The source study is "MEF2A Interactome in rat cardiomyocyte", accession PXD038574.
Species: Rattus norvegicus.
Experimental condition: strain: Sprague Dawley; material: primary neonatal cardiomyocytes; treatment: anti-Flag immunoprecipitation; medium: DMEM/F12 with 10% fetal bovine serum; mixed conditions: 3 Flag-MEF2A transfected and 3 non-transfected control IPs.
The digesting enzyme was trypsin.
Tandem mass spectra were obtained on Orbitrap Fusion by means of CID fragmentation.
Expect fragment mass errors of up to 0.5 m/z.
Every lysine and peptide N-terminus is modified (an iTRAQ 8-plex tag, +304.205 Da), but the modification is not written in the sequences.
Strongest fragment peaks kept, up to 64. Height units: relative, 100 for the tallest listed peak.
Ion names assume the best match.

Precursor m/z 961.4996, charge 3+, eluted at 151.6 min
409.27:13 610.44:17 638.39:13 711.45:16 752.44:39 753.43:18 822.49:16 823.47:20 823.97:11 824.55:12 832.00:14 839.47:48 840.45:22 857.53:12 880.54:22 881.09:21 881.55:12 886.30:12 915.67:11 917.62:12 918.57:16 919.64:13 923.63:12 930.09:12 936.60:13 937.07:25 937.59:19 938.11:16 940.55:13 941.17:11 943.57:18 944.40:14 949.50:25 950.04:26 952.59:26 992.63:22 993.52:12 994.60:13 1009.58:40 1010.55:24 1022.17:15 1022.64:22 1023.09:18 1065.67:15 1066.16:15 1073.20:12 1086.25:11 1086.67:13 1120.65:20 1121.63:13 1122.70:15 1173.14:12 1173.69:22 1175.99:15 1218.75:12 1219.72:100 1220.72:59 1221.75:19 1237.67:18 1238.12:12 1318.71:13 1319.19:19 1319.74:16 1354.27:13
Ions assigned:
409.27 y3
638.39 y5
752.44 y6
839.47 y7
952.59 y8
1009.58 y9
1122.70 y10
832.00 y16 2+
822.49 b5
992.63 b7
823.97 b13 2+
881.09 b15 2+
1066.16 b19 2+
1173.69 b21 2+
1237.67 b22 2+
1319.19 b23 2+
753.43 y6 isotope
840.45 y7 isotope
993.52 b7 isotope
1010.55 y9 isotope
Best candidate: ELGAFGLQ[+0.9840]VPSELGGLGLSNTQYAR
ID confidence: 35%
Could also be: none
Precursor neutral mass: 2881.477 Da